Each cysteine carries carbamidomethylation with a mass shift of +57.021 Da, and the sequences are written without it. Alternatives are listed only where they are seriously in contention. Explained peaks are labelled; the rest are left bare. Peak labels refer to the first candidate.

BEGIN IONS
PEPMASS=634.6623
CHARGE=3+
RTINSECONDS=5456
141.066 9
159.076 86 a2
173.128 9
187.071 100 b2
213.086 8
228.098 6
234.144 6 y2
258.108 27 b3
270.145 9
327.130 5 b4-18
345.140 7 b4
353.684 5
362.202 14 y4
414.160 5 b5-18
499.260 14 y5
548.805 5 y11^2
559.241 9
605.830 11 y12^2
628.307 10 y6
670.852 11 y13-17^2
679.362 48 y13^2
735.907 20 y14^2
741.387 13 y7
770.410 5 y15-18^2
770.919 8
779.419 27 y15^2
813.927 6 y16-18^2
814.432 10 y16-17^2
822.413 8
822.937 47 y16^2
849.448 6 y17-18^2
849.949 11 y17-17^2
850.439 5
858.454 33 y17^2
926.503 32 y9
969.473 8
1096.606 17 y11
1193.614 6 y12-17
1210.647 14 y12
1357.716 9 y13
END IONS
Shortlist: {"DAASSIFNGIGKIEHGASK": "99%"}
Calculated monoisotopic mass: 1900.9643 Da
Error: +0.4 ppm
Backbone bonds with an ion: 13 of 18
Protein's organism: Bacillus atrophaeus
Observed mass: 1900.965 Da
Residues the ladder does not order: D1-A2, G9-I10, G11-K12, G16-A17, S18-K19

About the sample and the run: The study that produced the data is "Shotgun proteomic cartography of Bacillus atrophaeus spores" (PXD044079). The sample was taken from Bacillus atrophaeus ATCC 9372. Digestion enzyme: trypsin. The instrument used was Q Exactive HF.